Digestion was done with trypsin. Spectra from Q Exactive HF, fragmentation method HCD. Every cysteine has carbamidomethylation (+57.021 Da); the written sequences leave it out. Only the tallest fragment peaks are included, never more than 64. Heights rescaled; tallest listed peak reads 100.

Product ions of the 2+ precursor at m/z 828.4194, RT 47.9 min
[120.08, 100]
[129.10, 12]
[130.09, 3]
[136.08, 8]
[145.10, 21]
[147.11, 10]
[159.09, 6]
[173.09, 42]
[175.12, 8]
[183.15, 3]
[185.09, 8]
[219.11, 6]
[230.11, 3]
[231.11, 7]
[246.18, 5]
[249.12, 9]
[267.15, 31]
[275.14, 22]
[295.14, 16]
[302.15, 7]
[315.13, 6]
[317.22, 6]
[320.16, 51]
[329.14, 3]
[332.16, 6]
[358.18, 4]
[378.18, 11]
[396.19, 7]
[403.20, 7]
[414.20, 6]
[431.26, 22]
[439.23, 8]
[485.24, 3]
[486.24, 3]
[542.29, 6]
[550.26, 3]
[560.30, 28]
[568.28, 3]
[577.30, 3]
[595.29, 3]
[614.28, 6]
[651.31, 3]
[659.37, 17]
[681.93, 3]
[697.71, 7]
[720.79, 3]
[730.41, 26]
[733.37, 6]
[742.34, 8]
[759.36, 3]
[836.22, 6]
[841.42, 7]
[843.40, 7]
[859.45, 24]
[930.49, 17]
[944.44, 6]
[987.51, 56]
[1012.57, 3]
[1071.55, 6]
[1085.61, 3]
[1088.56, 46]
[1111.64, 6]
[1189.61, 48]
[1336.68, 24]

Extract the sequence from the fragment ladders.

The precursor at m/z 828.4194, charge 2+, has a neutral mass of 1654.824 Da.

From a start of water plus a proton (19.018), the y ions read from the C-terminal end:
y1 147.11: +128.09 = K
y2 246.18: +99.07 = V
y3 317.22: +71.04 = A
y4 431.26: +114.04 = N
y5 560.30: +129.04 = E
y6 659.37: +99.07 = V
y7 730.41: +71.04 = A
y8 859.45: +129.04 = E
y9 930.49: +71.04 = A
y10 987.51: +57.02 = G
y11 1088.56: +101.05 = T
y12 1189.61: +101.05 = T
y13 1336.68: +147.07 = F
Remaining mass between the last y ion and MH+: 319.15 = a gap that fits R + Y (order open)

b series | from N-terminus | start H+ (1.007):
b2 173.09: +172.08 = a gap that fits A + T (order open)
b3 320.16: +147.07 = F

From these steps alone: <172.08>FFTTGAEAVENAVK.

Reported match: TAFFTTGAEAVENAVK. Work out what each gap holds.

172.08: TA, 172.085 by calculation
The whole peptide comes to 1654.820 Da, against 1654.824 measured.

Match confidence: very high
What each peak is: 147.11 = y1 | 246.18 = y2 | 317.22 = y3 | 431.26 = y4 | 560.30 = y5 | 659.37 = y6 | 730.41 = y7 | 859.45 = y8 | 930.49 = y9 | 987.51 = y10 | 1088.56 = y11 | 1189.61 = y12 | 1336.68 = y13 | 173.09 = b2 | 320.16 = b3 | 129.10 = y1-H2O | 130.09 = y1-NH3 | 542.29 = y5-H2O | 733.37 = y14-H2O++ | 302.15 = b3-H2O | 550.26 = b5-H2O | 651.31 = b6-H2O | 145.10 = a2 | 219.11 = internal-AF | 230.11 = internal-TGA | 231.11 = internal-FT-H2O | 249.12 = internal-FT | 267.15 = internal-FF-CO | 295.14 = internal-FF | 315.13 = internal-ENA | 329.14 = internal-GAEA | 378.18 = internal-FFT-H2O | 396.19 = internal-FFT | 414.20 = internal-AVEN | 120.08 = imm(F)